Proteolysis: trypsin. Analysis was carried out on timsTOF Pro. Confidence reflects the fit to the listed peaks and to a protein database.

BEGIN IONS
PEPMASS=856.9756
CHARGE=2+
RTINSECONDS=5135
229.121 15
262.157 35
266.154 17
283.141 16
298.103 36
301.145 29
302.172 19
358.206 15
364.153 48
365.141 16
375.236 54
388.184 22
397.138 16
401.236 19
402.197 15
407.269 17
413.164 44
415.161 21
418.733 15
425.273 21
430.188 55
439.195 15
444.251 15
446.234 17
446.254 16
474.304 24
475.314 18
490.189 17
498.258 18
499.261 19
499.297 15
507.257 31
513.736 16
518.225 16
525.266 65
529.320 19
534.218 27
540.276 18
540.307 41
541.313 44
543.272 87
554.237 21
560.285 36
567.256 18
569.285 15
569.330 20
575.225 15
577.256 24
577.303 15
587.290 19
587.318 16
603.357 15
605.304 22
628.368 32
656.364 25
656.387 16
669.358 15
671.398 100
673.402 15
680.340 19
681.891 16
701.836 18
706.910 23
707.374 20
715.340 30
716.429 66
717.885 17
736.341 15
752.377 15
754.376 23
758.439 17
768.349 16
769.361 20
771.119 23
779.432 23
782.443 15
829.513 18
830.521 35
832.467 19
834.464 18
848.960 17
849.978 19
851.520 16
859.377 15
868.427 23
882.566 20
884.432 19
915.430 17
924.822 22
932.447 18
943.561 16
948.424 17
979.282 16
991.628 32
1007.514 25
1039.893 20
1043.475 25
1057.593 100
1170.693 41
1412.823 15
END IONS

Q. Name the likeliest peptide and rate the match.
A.
1. NSVELLNNILEVLSR [0.99]

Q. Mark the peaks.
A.
375.236 y3+ +LSR
474.304 y4+ +V
603.357 y5+ +E
716.429 y6+ +L
829.513 y7+ +I
943.561 y8+ +N
1057.593 y9+ +N
1170.693 y10+ +L
1412.823 y12+ +EL
706.910 y12++
301.145 b3+ +NSV
430.188 b4+ +E
543.272 b5+ +L
656.364 b6+ +L
884.432 b8+ +NN
358.206 y3-NH3+
283.141 b3-H2O+
413.164 b4-NH3+
525.266 b5-H2O+
402.197 a4+
628.368 a6+

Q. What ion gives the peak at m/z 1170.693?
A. The peak at m/z 1170.693 belongs to y10+, i.e. the last 10 residues (LNNILEVLSR), charge 1+.

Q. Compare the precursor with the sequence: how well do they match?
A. Theoretical m/z 856.9807; mass error -6.0 ppm.

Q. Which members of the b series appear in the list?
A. b3, b4, b5, b6 and b8.